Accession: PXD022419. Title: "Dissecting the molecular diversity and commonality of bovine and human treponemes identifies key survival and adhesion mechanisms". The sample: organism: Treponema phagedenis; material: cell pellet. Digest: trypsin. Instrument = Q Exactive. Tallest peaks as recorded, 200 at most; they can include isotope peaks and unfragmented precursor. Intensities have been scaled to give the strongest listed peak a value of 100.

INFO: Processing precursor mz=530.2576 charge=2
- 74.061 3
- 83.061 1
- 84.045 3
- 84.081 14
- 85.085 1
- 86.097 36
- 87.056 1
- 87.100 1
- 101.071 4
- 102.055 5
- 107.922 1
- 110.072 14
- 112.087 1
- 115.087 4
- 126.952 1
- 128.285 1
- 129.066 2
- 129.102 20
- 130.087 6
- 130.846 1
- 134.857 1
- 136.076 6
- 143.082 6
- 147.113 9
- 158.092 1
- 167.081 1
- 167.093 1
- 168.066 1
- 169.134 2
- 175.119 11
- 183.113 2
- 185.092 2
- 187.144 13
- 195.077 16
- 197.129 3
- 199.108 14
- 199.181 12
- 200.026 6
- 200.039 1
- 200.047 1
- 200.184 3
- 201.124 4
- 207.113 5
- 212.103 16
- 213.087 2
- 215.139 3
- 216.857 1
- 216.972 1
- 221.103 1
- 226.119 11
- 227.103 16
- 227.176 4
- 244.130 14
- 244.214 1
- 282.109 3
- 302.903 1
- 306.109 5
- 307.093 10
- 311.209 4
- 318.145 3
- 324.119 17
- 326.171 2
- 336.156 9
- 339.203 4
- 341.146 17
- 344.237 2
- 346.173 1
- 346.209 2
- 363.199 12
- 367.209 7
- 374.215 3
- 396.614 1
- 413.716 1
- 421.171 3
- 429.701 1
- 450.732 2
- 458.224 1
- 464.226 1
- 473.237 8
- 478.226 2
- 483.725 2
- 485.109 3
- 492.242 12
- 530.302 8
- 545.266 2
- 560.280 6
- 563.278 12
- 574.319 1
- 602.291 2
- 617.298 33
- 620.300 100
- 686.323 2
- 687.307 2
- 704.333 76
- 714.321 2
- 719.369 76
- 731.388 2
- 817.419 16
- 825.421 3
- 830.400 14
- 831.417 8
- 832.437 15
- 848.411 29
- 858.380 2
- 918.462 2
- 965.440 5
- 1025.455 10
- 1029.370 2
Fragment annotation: 74.061 imm T | 84.045 imm E-H2O | 87.056 a1 | 101.071 int GA-CO | 102.055 imm E | 112.087 imm R-NH3 | 129.066 int GA | 158.092 y1-NH3 | 175.119 y1 | 195.077 b2-NH3 | 199.108 int PE-CO | 212.103 b2 | 227.103 int PE | 324.119 b3-NH3 | 326.171 int PEV | 341.146 b3 | 346.173 y3-NH3 | 363.199 y3 | 464.226 y9-H2O^2+ | 473.237 y9^2+ | 492.242 y4 | 545.266 y5-H2O | 563.278 y5 | 602.291 y6-H2O | 620.300 y6 | 719.369 y7 | 830.400 y8-H2O | 848.411 y8
Candidate: NPEVGAETSR [99%]
Chemical formula: C42H70N14O18
Calculated monoisotopic mass: 1058.4993 Da
Intensity explained: 45%
Cleavages seen: 8 of 9
Protein match: FAD dependent oxidoreductase (FUT82_04420, A0A0B7GTD3)
Order not fixed by the main ion series: T8-S9
Probably mixed in: AATLSGGEAQR (2+, m/z 530.77): 143.082 b2 | 244.130 b3 | 374.215 y3 | 560.280 y5 | 617.298 y6 | 704.333 y7 | 817.419 y8 | 918.462 y9